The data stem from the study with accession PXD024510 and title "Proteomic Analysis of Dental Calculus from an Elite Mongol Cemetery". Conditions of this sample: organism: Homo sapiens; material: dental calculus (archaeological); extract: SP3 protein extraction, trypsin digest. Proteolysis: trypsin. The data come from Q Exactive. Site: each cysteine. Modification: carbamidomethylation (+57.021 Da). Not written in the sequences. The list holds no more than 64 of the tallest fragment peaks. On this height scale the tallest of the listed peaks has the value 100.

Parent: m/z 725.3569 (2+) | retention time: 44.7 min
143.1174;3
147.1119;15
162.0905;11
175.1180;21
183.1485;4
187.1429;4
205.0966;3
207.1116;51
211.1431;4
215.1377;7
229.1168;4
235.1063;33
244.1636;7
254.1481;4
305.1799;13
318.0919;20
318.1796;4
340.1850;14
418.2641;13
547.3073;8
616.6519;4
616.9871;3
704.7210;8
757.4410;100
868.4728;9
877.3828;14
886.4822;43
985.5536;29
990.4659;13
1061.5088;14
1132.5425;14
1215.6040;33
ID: FSDDVEPIEIASK
How sure: 99%
Molecular formula: C64H100N14O24
Theoretical neutral mass: 1448.7035 Da
Precursor error: -2.9 ppm
Bond coverage: 8 of 12
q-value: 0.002
Precursor neutral mass: 1448.699 Da
Marked peaks:
143.1174;3 = unknown
147.1119;15 = y1
162.0905;11 = unknown
175.1180;21 = unknown
183.1485;4 = int PI-CO
187.1429;4 = unknown
205.0966;3 = unknown
207.1116;51 = a2
211.1431;4 = int PI
215.1377;7 = unknown
229.1168;4 = int VE
235.1063;33 = b2
244.1636;7 = unknown
254.1481;4 = unknown
305.1799;13 = y3
318.0919;20 = int SDD
318.1796;4 = unknown
340.1850;14 = int EPI
418.2641;13 = y4
547.3073;8 = y5
616.6519;4 = unknown
616.9871;3 = unknown
704.7210;8 = unknown
757.4410;100 = y7
868.4728;9 = y8-H2O
877.3828;14 = unknown
886.4822;43 = y8
985.5536;29 = y9
990.4659;13 = unknown
1061.5088;14 = unknown
1132.5425;14 = unknown
1215.6040;33 = y11